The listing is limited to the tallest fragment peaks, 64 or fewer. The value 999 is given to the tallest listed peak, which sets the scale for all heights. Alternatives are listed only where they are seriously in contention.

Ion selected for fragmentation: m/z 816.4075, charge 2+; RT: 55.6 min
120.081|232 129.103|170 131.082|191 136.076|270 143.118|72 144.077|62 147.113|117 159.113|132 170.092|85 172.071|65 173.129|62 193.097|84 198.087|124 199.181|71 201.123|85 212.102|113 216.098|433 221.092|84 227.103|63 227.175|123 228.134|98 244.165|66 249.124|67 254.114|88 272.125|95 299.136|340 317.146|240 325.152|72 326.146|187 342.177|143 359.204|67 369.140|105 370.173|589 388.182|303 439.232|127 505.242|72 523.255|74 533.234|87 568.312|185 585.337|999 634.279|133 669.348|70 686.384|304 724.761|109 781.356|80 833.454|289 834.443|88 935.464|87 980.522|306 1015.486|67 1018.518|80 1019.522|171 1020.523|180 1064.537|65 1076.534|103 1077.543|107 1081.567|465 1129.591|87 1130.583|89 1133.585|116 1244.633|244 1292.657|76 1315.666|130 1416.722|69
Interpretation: [Carbamidomethyl]-TGTAYTFFTPNNIK, likely, 65%
Fragment assignments:
120.081 F immonium
129.103 y1-H2O
131.082 a1
136.076 Y immonium
147.113 y1
198.087 b2-H2O
212.102 int PN
216.098 b2
228.134 int NI
249.124 int TF
299.136 b3-H2O
317.146 b3
326.146 int PNN
342.177 int NNI
370.173 b4-H2O
388.182 b4
439.232 int PNNI
533.234 b5-H2O
568.312 y5-NH3
585.337 y5
634.279 b6-H2O
686.384 y6
781.356 b7-H2O
833.454 y7
980.522 y8
1064.537 y9-NH3
1081.567 y9
1244.633 y10
1315.666 y11
1416.722 y12

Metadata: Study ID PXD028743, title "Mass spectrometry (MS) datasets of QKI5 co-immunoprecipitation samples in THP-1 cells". Species sampled: Homo sapiens. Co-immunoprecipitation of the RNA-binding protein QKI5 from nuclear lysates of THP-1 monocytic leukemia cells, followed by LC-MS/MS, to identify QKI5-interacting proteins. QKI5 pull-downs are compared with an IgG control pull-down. Recorded for this sample: strain: THP-1; material: nuclear lysate; treatment: anti-QKI5 immunoprecipitation. Proteolysis: trypsin. Peptides were fragmented with HCD and the spectra were recorded on Q Exactive.